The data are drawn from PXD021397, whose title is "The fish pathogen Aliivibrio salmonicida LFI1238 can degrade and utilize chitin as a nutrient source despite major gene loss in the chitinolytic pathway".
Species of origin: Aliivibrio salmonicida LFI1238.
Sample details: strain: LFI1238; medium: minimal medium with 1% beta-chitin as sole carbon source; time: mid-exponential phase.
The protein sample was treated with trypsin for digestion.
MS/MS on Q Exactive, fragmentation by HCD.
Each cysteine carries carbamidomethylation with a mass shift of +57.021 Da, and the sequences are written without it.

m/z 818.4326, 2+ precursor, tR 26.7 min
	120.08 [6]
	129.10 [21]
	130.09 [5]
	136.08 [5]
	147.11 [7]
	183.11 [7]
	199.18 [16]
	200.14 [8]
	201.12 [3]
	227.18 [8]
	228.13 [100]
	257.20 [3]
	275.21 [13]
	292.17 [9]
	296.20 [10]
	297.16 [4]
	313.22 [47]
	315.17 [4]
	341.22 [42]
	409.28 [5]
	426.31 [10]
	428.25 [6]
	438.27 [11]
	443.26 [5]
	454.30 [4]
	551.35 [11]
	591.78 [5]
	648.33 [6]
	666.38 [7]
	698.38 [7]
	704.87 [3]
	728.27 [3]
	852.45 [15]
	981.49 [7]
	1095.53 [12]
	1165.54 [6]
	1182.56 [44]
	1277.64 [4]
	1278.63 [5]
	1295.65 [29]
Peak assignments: 147.11 y(1); 275.21 y(2); 438.27 y(3); 551.35 y(4); 666.38 y(5); 852.45 y(7); 981.49 y(8); 1095.53 y(9); 1182.56 y(10); 591.78 y(10) 2+; 1295.65 y(11); 648.33 y(11) 2+; 704.87 y(12) 2+; 228.13 b(3); 341.22 b(4); 454.30 b(5); 129.10 y(1)-H2O; 130.09 y(1)-NH3; 257.20 y(2)-H2O; 1165.54 y(10)-NH3; 1277.64 y(11)-H2O; 200.14 a(3); 313.22 a(4); 426.31 a(5); 183.11 int LS-H2O; 199.18 int LI-CO; 201.12 int LS; 227.18 int LI; 292.17 int YK; 297.16 int LSN-H2O; 315.17 int LSN; 428.25 int ILSN; 136.08 Imm-Y; 1278.63 y(11)-H2O 13C
Assignment: GGLILSNEGEDLYKK - 99%
PTMs: none; Chemical formula: C72H118N18O25; Monoisotopic mass: 1634.8516 Da; Backbone bonds with an ion: 11 of 14; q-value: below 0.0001; Source protein: Serine hydroxymethyltransferase (glyA, B6EHX0); Location: 236-250; Species: Aliivibrio salmonicida; Neutral mass: 1634.851 Da; Order not shown by the fragments: G1-L3, G9-E10